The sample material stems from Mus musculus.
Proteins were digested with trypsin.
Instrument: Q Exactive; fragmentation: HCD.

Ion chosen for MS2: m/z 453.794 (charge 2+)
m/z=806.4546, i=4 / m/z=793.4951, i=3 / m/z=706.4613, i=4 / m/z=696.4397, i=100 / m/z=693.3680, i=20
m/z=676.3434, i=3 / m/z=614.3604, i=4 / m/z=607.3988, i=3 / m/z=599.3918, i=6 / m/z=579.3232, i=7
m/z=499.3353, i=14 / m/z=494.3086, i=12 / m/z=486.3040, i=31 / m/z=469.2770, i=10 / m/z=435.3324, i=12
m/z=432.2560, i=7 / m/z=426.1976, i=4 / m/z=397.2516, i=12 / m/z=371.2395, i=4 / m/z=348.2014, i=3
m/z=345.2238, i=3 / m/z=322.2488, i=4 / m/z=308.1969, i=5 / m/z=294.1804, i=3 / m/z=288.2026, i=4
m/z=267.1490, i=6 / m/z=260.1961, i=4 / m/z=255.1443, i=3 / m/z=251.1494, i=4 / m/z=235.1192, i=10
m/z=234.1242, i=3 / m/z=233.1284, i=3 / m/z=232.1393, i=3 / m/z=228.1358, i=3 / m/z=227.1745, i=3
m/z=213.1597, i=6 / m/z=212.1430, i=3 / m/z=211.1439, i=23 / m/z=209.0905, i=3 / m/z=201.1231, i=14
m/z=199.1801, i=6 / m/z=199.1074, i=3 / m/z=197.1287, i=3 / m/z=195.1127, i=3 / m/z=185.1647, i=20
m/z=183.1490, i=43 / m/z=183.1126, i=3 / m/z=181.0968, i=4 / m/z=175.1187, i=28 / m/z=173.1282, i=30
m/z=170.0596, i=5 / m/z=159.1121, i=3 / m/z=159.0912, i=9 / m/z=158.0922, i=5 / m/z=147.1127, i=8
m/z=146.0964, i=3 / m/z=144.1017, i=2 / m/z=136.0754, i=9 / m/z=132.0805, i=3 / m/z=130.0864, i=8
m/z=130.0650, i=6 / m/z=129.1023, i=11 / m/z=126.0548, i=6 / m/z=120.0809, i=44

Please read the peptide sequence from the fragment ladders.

Precursor (2+) at m/z 453.794: neutral mass 905.573 Da.

With water plus a proton (19.018) as the starting point, the y ladder from the C-terminus reads:
y1 175.1187: +156.1009 = R
y2 288.2026: +113.0839 = L/I
y4 486.3040: +198.1014 = a gap that could be P + T
y5 599.3918: +113.0878 = L/I
y6 696.4397: +97.0479 = P
y7 793.4951: +97.0554 = P
Between the last y ion and the whole peptide (MH+): 113.09 = L/I

Starting from a proton (1.007), the b series reads from the N-terminus:
b2 211.1439: +210.1366 = a gap that could be L/I + P
b3 308.1969: +97.0530 = P

That gives LPPL{198.1014}LR; these steps do not settle the rest. Leu and Ile weigh the same, so both are written L.

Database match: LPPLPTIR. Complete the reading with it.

198.1014 = PT (calculated 198.100)
Its calculated mass is 905.570 Da, and the precursor gives 905.573.

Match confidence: confident
Fragment assignments:
m/z 696.4397: y6
m/z 183.1490: a2
m/z 486.3040: y4
m/z 175.1187: y1
m/z 211.1439: b2
m/z 397.2516: y7++
m/z 469.2770: y4-NH3
m/z 599.3918: y5
m/z 158.0922: y1-NH3
m/z 308.1969: b3
m/z 371.2395: y3-H2O
m/z 288.2026: y2
m/z 181.0968: int PT-H2O
m/z 793.4951: y7
m/z 199.1074: int PT
m/z 195.1127: int PP